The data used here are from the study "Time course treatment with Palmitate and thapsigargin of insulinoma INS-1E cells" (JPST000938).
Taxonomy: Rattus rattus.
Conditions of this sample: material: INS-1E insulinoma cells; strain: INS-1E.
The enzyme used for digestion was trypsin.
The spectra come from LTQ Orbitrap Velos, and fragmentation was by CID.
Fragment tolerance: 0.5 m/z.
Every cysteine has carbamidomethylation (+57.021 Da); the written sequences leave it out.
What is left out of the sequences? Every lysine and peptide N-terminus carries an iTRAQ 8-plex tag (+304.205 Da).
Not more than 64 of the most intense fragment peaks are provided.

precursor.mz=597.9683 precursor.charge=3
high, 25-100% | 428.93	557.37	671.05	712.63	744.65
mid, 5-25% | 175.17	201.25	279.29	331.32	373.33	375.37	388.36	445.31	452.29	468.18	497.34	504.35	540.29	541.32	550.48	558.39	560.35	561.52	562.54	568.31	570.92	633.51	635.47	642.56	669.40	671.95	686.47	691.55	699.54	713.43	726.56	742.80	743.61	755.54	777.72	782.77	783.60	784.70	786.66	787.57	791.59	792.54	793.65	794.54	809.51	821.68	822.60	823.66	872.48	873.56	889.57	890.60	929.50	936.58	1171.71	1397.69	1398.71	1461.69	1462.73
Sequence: M[+15.9949]GPSGGEGIEPERR
Posterior probability: 99%
Formula: C66[13C]7H122N23[15N]O26S
Calculated monoisotopic mass: 1790.8888 Da
Precursor mass error: -3.2 ppm
Share of listed intensity explained: 37%
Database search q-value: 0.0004
Protein match: LIM and SH3 domain protein 1 (Lasp1, Q99MZ8)
Location: 131-144
Precursor neutral mass: 1790.883 Da
Residues the ladder does not order: P3-S4, G5-E7, P11-E12
Labelled peaks:
y1	175.17
y2	331.32
y4	557.37
y4(2+)	279.29
y5	686.47
y7(2+)	428.93
y10(2+)	550.48
y12(2+)	642.56
y13(2+)	671.05
b1	452.29
b7	936.58
b8(2+)	497.34
b12	1461.69
b13(2+)	809.51
y4-NH3	540.29
y5-NH3	669.40
y12-H2O(2+)	633.51
y4-NH3 isotope	541.32
y4 isotope	558.39
b12 isotope	1462.73